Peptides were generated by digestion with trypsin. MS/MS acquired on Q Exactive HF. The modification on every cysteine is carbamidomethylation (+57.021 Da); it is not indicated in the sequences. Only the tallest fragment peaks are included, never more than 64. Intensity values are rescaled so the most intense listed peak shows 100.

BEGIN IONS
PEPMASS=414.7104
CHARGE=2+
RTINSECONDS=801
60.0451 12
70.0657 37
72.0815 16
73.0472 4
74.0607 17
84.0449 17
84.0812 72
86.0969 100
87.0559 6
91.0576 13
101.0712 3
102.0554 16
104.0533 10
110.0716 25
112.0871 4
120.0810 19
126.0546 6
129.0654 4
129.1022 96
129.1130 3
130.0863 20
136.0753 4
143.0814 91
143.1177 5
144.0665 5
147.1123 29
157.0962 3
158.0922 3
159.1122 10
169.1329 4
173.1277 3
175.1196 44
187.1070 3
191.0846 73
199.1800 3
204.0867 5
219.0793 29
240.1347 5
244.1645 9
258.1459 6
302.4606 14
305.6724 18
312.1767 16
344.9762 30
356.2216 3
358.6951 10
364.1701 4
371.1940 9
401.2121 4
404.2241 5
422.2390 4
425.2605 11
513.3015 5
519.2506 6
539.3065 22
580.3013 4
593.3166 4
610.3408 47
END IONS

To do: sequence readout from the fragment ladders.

The precursor sits at m/z 414.7104 with charge 2+, so the neutral mass is 827.406 Da.

y series (read from the C-terminus; start 19.018, water plus a proton):
y1 175.1196: +156.1018 = R
y2 312.1767: +137.0571 = H
y3 425.2605: +113.0838 = L/I
y4 539.3065: +114.0460 = N
y5 610.3408: +71.0343 = A
Beyond the last y ion, up to the whole peptide (MH+): 218.07 = a gap (could be A + M(+15.99), or M + S, in either order)

That gives <gap 218.07>ANLHR; these steps do not settle the rest. Mass does not tell L from I, so L stands for either.

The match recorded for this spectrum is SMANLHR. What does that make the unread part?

The gap of 218.07 is SM, calculated 218.073.
The whole peptide comes to 827.407 Da, against 827.406 measured.

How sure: very strong
Ions assigned: 175.1196: y1 | 312.1767: y2 | 425.2605: y3 | 539.3065: y4 | 610.3408: y5 | 305.6724: y5²⁺ | 371.1940: y6²⁺ | 219.0793: b2 | 158.0922: y1-NH3 | 593.3166: y5-NH3 | 60.0451: a1 | 191.0846: a2 | 86.0969: Imm-L/I | 87.0559: Imm-N | 104.0533: Imm-M | 110.0716: Imm-H | 112.0871: Imm-R-NH3 | 129.1130: Imm-R